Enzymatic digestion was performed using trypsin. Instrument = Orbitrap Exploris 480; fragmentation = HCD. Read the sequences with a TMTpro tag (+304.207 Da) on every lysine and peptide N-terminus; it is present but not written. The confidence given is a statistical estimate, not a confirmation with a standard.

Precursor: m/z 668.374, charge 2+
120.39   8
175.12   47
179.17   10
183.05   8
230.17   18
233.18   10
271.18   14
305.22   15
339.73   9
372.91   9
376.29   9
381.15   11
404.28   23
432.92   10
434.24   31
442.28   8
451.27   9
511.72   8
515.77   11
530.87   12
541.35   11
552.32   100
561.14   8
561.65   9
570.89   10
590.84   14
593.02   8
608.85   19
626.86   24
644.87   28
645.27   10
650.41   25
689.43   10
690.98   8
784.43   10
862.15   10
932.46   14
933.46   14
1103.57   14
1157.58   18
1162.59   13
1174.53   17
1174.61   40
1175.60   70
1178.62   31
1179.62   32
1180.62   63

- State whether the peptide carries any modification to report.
  No reportable modification.

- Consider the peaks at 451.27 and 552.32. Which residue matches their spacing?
  It works out to 101.05, which fits threonine (T) (residue mass 101.05).

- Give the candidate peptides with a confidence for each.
  VHQDTYIR [highly likely]

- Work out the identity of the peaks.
  y1 at 175.12 | y2-NH3 at 271.18 | whole tag at 305.22 | a1 at 376.29 | internal HQD at 381.15 | b1 at 404.28 | y3-NH3 at 434.24 | y3 at 451.27 | b6-H2O²⁺ at 515.77 | b2 at 541.35 | y4 at 552.32 | b4 at 784.43 | y7 at 932.46 | y7 M+1 at 933.46

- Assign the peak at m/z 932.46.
  That's y7 at m/z 932.46, in other words the last 7 residues (HQDTYIR), charge 1+.

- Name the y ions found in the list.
  y1, y3, y4 and y7.

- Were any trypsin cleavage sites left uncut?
  None were missed.

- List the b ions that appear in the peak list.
  b1, b2 and b4.